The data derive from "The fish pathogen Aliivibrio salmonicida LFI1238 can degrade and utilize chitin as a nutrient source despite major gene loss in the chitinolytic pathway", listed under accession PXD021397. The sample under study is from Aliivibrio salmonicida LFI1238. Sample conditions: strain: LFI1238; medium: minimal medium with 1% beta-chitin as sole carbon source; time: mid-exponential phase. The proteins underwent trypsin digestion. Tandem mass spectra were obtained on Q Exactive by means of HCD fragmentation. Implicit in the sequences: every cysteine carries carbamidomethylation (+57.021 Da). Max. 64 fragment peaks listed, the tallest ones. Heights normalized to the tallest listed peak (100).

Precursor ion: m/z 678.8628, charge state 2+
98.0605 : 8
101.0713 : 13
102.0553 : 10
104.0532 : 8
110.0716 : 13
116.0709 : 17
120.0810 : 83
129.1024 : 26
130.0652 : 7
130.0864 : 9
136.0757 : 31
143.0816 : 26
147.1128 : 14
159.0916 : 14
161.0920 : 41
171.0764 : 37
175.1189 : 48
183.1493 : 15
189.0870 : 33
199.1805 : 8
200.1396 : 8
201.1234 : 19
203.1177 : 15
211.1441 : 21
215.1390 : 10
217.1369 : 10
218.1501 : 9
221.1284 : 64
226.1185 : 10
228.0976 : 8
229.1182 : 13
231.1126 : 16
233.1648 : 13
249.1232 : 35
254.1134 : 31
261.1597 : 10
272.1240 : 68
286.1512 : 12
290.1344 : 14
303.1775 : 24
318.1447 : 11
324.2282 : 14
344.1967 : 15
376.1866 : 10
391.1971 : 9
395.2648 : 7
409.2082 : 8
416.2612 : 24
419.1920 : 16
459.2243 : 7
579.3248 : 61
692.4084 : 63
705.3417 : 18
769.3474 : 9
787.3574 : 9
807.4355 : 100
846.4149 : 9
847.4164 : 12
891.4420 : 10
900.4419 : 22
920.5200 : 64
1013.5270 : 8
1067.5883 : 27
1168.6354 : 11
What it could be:
  TSTFLDIYIQR [firm, 99%]
Mods: none; Molecular formula: C62H97N15O19; Bonds covered: 9 of 10; Taxon: Aliivibrio salmonicida; Measured neutral mass: 1355.711 Da
What each peak is:
* 175.1189 = y(1)
* 303.1775 = y(2)
* 416.2612 = y(3)
* 579.3248 = y(4)
* 692.4084 = y(5)
* 807.4355 = y(6)
* 920.5200 = y(7)
* 1067.5883 = y(8)
* 1168.6354 = y(9)
* 189.0870 = b(2)
* 290.1344 = b(3)
* 286.1512 = y(2)-NH3
* 171.0764 = b(2)-H2O
* 272.1240 = b(3)-H2O
* 419.1920 = b(4)-H2O
* 161.0920 = a(2)
* 201.1234 = int(LD-CO)
* 221.1284 = int(TF-CO)
* 229.1182 = int(LD)
* 231.1126 = int(TF-H2O)
* 233.1648 = int(FL-CO)
* 249.1232 = int(TF)
* 261.1597 = int(FL)
* 376.1866 = int(FLD)
* 101.0713 = imm Q
* 120.0810 = imm F
* 136.0757 = imm Y